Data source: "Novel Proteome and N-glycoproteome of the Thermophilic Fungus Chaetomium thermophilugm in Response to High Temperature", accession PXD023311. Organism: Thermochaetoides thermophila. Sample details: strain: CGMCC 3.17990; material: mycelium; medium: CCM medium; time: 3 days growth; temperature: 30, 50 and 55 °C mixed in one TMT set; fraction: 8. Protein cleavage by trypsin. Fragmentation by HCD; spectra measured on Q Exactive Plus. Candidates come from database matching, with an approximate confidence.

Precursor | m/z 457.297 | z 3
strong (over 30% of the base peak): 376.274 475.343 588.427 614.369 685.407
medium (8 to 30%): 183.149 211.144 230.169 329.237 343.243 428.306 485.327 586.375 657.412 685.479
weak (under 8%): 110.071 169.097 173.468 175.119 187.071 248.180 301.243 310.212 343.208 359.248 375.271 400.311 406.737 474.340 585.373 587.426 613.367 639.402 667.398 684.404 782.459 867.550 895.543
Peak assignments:
376.274	y1+
475.343	y2+
588.427	y3+
685.479	y4+
343.243	y4++
329.237	b1+
428.306	b2+
485.327	b3+
614.369	b4+
685.407	b5+
782.459	b6+
895.543	b7+
359.248	y1-NH3+
867.550	y6-H2O+
667.398	b5-H2O+
301.243	a1+
400.311	a2+
586.375	a4+
657.412	a5+
169.097	int AP
183.149	int PL-CO
187.071	int GE
211.144	int PL
310.212	int PLV
230.169	whole tag
Top hit: (tmt)-VVGEAPLVK(tmt) (99%)
Explained intensity: 95% | Bonds covered: 8 of 8 | Source protein: Nicotinate-nucleotide pyrophosphorylase [carboxylating] (CTHT_0014810, G0S1U1) | Location: 812-820 | Species: Chaetomium thermophilum | Order not shown by the fragments: none